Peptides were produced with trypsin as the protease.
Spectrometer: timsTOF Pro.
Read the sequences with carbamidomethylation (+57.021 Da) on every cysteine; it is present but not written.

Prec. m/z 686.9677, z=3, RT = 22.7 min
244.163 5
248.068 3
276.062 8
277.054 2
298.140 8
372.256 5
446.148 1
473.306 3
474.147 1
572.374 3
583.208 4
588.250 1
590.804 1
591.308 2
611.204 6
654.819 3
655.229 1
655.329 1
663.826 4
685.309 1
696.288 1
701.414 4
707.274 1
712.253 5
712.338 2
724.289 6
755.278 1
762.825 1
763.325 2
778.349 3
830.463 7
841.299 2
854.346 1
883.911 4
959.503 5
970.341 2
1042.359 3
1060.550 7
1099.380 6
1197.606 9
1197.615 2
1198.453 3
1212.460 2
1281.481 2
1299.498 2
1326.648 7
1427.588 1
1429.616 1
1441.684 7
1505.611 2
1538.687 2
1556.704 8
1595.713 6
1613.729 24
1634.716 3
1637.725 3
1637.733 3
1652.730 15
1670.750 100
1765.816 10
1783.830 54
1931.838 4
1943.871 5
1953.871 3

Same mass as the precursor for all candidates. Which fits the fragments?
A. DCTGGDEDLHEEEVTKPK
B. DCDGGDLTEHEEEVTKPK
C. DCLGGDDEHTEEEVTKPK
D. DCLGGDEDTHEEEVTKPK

C.

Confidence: confident, 99%
What each peak is:
ion	m/z
y2	244.16
a2	248.07
b2	276.06
y3	372.26
y4	473.31
y5	572.37
y10-NH3++	590.80
y11-H2O++	654.82
y11++	663.83
y6	701.41
y12-H2O++	712.34
y7	830.46
y16-NH3++	883.91
y8	959.50
y9	1060.55
y10	1197.62
y11	1326.65
y12	1441.68
y13-H2O	1538.69
y13	1556.70
y14-H2O	1595.71
y14	1613.73
y15-H2O	1652.73
y15	1670.75
y16-H2O	1765.82
y16	1783.83
y17	1943.87